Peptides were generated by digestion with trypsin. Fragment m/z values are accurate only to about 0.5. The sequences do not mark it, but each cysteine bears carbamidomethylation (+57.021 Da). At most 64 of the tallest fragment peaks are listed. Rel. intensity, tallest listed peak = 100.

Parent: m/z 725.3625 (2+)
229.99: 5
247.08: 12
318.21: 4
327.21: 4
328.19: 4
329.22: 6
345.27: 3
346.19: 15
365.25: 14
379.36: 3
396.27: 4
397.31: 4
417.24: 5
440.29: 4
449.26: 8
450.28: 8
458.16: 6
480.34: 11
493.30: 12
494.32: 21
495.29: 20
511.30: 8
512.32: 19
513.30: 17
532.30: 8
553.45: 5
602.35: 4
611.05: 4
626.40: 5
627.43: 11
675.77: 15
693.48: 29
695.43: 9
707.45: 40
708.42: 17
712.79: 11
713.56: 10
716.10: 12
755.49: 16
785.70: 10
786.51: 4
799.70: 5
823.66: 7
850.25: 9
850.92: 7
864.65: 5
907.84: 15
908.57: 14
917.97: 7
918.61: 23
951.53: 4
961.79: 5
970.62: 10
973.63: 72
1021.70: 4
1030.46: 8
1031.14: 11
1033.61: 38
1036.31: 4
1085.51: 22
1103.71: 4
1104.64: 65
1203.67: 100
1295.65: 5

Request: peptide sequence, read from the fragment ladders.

From precursor m/z 725.3625 and charge 2+, the neutral mass comes to 1448.710 Da.

We read the y series from the C-terminus, starting from water plus a proton (19.018):
y(n) 365.25: +346.23 = a gap consistent with C(+57.02) + W
y(n) 480.34: +115.09 = D
y(n) 627.43: +147.09 = F
y(n) 755.49: +128.06 = K/Q
y(n) 918.61: +163.12 = Y
y(n) 1033.61: +115.00 = D
y(n) 1104.64: +71.03 = A
y(n) 1203.67: +99.03 = V
Remaining mass between the last y ion and MH+: 246.05 = a gap consistent with D + M, or F + V, or M(+15.99) + V

Series: b; read from: N-terminus; start: a proton (1.007):
b2 247.08: +246.07 = a gap consistent with D + M, or F + V, or M(+15.99) + V
b3 346.19: +99.11 = V
b4 417.24: +71.05 = A
b5 532.30: +115.06 = D
b6 695.43: +163.13 = Y
b8 970.62: +275.19 = a gap consistent with C(+57.02) + D, or F + K/Q, or K/Q + M(+15.99)
b9 1085.51: +114.89 = D
b11 1295.65: +210.14 = a gap consistent with L/I + P
Gap between the last b ion and the whole peptide (MH+, less water): 136.06 = a stretch that the mass alone does not identify

What the steps support is [246.07 Da]VADY(K/Q)FD[210.14 Da][136.06 Da]; they leave the rest open.

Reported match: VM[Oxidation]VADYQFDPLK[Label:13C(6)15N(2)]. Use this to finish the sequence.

- VM[Oxidation]: calculated 246.104, observed 246.07
- PL: calculated 210.137, observed 210.14
- K[Label:13C(6)15N(2)]: calculated 136.109, observed 136.06
Whole peptide: calculated 1448.710 Da, measured 1448.710.

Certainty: confident
Fragment ions: y3 at 365.25 | y4 at 480.34 | y5 at 627.43 | y6 at 755.49 | y7 at 918.61 | y8 at 1033.61 | y9 at 1104.64 | y10 at 1203.67 | y10(2+) at 602.35 | b2 at 247.08 | b3 at 346.19 | b4 at 417.24 | b5 at 532.30 | b6 at 695.43 | b8 at 970.62 | b9 at 1085.51 | b11 at 1295.65 | b3-NH3 at 329.22 | a3 at 318.21